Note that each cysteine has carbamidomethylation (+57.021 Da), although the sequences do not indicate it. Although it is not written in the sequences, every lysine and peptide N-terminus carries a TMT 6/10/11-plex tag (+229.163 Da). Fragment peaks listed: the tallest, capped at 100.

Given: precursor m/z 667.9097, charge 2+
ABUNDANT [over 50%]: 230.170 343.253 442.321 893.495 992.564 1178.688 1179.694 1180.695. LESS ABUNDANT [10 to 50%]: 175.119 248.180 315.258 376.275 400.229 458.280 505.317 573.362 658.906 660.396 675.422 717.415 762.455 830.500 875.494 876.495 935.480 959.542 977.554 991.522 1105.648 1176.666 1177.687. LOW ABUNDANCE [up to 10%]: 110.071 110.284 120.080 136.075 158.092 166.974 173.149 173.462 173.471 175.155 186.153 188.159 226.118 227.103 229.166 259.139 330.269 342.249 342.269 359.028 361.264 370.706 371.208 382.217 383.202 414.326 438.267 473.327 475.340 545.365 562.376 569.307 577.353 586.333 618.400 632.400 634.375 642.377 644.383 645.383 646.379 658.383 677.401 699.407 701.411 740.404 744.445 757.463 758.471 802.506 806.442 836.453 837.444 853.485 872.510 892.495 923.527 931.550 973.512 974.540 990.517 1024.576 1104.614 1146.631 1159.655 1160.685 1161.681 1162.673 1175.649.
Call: IVMSGIEK
How sure: firm, 99%
Mods: only the fixed ones | Formula: C54[13C]8H109N11[15N]2O16S | Share of listed intensity explained: 52% | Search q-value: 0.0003 | Protein match: Putative lipid-binding protein (CTHT_0056130, G0SC68) | Protein positions: 749-756 | Species: Chaetomium thermophilum | Precursor neutral mass: 1333.805 Da | Order not shown by the fragments: none
Peak assignments: cleaved tag at 230.170, a1 at 315.258, b1 at 343.253, y1 at 376.275, a2 at 414.326, b2 at 442.321, y2 at 505.317, a3 at 545.365, b3 at 573.362, y3 at 618.400, a4 at 632.400, b4-H2O at 642.377, precursor-H2O 2+ at 658.906, b4 at 660.396, y4 at 675.422, b5-H2O at 699.407, b5 at 717.415, y5-H2O at 744.445, y5 at 762.455, a6 at 802.506, b6 at 830.500, y6 at 893.495, a7 at 931.550, b7 at 959.542, y7 at 992.564

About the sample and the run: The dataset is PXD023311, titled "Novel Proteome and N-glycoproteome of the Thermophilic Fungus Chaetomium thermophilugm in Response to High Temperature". Organism of origin: Thermochaetoides thermophila. Sample details: strain: CGMCC 3.17990; material: mycelium; medium: CCM medium; time: 3 days growth; temperature: 30, 50 and 55 °C mixed in one TMT set; fraction: 13. Peptides were produced with trypsin as the protease. The mass spectrometer used was Q Exactive Plus, with HCD as the fragmentation method.